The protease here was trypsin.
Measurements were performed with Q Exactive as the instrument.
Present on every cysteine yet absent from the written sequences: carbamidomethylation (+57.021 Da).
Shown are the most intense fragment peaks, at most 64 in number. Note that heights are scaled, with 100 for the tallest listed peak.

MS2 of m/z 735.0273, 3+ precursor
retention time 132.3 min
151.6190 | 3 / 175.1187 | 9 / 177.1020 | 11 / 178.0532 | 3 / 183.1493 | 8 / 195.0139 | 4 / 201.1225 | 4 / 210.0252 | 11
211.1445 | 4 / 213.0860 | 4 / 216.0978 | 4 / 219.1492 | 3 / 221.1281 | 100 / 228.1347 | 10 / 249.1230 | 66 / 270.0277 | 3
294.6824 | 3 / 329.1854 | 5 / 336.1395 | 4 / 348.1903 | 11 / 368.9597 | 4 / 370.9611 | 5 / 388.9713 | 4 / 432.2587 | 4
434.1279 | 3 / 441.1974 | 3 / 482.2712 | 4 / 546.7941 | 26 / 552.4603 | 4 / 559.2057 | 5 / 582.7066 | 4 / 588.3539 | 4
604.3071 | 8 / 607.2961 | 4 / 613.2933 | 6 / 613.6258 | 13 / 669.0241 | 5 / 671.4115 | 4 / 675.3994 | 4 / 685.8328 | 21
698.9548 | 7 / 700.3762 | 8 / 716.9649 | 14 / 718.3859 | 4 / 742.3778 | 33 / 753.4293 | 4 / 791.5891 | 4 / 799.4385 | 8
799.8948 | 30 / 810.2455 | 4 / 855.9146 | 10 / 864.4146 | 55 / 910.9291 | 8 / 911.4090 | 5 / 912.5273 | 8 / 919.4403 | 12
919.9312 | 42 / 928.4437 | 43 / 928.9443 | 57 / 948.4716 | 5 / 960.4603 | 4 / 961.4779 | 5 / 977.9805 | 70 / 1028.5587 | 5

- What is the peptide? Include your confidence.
  TFVQEDIYDEFVERSVAR
Match probability: 0.99

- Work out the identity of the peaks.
  - 175.1187: y1
- 221.1281: a2
- 228.1347: internal-VQ
- 249.1230: b2
- 294.6824: y5²⁺
- 348.1903: b3
- 432.2587: y4
- 482.2712: y8²⁺
- 546.7941: y9²⁺
- 588.3539: y5
- 604.3071: y10²⁺
- 685.8328: y11²⁺
- 700.3762: y6-NH3
- 742.3778: y12²⁺
- 799.4385: y7-NH3
- 799.8948: y13²⁺
- 864.4146: y14²⁺
- 919.4403: y15-H2O²⁺
- 919.9312: y15-NH3²⁺
- 928.4437: y15²⁺
- 928.9443: y15²⁺+i
- 977.9805: y16²⁺

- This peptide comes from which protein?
  Aldehyde dehydrogenase, mitochondrial (ALDH2, P05091, Homo sapiens), residues 325 to 342.

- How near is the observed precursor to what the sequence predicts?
  We calculate m/z 735.0270, so the error is +0.3 ppm.

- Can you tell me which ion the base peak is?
  The ion a2 accounts for m/z 221.1281: the first 2 residues (TF), charge 1+, minus CO.